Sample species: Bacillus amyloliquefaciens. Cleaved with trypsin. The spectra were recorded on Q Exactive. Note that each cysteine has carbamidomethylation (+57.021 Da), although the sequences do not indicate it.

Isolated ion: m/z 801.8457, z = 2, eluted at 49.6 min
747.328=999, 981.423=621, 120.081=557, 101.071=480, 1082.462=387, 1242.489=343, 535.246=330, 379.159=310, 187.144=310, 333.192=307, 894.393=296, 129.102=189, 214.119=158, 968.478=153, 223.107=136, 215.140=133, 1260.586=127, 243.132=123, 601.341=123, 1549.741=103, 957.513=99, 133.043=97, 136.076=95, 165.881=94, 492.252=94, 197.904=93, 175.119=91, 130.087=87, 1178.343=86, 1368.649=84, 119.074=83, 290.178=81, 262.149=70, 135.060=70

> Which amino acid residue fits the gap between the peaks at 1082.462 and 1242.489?
Here the gap is 160.027, a match for cysteine (C) with carbamidomethylation with its residue mass of 160.031.

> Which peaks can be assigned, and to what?
175.119 y1 +R, 262.149 y2 +S, 535.246 y5 +SGE, 747.328 y7 +PD, 894.393 y8 +F, 981.423 y9 +S, 1082.462 y10 +T, 1242.489 y11 +C, 214.119 b3 +VGG, 129.102 a2, 120.081 F immonium, 133.043 C(cam) immonium

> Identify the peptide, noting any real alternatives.
VGGFCTSFPDSGESR
Certainty: 99%
Next best: nothing close

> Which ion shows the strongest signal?
The peak at m/z 747.328 belongs to y7, i.e. the last 7 residues (PDSGESR), charge 1+.

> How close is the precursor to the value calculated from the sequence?
Calculated m/z: 801.8463; error: -0.7 ppm.

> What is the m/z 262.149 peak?
What appears at m/z 262.149 is y2, namely the last 2 residues (SR), charge 1+.